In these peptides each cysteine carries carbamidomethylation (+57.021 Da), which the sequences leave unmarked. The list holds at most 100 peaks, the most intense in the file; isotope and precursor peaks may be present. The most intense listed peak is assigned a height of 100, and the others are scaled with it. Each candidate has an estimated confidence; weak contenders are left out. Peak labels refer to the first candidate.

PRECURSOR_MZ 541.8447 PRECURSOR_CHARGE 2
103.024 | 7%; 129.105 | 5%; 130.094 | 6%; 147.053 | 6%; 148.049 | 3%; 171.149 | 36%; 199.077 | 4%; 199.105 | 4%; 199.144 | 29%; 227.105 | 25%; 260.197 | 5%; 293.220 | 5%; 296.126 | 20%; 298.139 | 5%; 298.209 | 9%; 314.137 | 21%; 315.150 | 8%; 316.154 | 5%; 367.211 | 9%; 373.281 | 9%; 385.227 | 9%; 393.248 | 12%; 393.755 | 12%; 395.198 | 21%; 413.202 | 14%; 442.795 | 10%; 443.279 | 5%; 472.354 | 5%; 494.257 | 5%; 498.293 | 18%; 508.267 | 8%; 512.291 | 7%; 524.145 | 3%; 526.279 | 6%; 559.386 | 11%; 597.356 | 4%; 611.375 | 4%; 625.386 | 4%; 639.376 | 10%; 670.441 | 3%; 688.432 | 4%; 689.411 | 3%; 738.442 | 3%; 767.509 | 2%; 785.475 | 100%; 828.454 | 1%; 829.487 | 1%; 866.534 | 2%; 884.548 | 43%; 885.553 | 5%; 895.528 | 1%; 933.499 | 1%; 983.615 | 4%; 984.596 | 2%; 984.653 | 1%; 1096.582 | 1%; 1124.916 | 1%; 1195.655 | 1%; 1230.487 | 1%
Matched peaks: y7 = 785.475 | y8 = 884.548 | a2 = 171.149 | b2 = 199.144 | int(PE) = 227.105 | int(PES) = 314.137 | int(PES-H2O) = 296.126 | int(VPES) = 413.202 | y7^2 = 393.248 | y5 = 559.386 | int(PESVLL) = 639.376 | y3 = 373.281 | b3 = 298.209 | y8 M+1 = 885.553 | y4 = 472.354 | y2 = 260.197 | y6 = 688.432 | y9 = 983.615 | y8-H2O = 866.534
Proposed sequence: VVVPESVLLK, very high, 99%
Molecular formula: C51H91N11O14
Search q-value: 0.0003

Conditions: Sample details: organism: Hordeum vulgare; material: seed embryo; extract: phosphopeptide enrichment (HAMMOC). The digest was prepared with trypsin. The spectra were recorded on TripleTOF 5600.